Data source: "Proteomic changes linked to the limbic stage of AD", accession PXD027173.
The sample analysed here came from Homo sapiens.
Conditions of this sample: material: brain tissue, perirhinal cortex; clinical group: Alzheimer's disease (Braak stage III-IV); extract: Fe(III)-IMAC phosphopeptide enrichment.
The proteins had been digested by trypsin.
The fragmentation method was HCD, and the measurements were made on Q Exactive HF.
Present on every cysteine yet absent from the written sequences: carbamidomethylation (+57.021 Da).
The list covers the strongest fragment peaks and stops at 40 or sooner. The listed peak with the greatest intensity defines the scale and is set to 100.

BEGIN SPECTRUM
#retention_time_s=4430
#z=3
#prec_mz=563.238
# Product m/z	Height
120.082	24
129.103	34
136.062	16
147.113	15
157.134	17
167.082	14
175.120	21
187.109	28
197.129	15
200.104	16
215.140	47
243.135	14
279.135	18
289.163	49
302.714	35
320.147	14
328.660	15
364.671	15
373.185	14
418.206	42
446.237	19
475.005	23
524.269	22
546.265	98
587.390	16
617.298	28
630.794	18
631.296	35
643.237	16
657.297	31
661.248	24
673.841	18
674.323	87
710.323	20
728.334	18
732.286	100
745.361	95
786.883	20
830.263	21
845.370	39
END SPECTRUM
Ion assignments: {"175.120": "y1+", "289.163": "y2+", "418.206": "y3+", "546.265": "y4+", "674.323": "y5+", "745.361": "y6+", "373.185": "y6++", "830.263": "b7+", "657.297": "y5-NH3+", "328.660": "y5-H2O++", "728.334": "y6-NH3+", "364.671": "y6-NH3++", "661.248": "b6-H3PO4+", "732.286": "b7-H3PO4+", "845.370": "b8-H3PO4+", "200.104": "int(AQ)", "120.082": "immonium F"}
Putative peptide: AFS[Phospho]EDEALAQQENR
How sure: very strong, 99%
Also possible: n/a
PTMs: phosphorylation on S3
Molecular formula: C66H103N20O30P
Explained intensity: 59%
Backbone bonds with an ion: 7 of 13
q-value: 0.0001
Protein: Rho GTPase-activating protein 39 (ARHGAP39, Q9C0H5)
Position in protein: 602-615
Organism: Homo sapiens
Measured neutral mass: 1686.692 Da
Residues the ladder does not order: A1-A7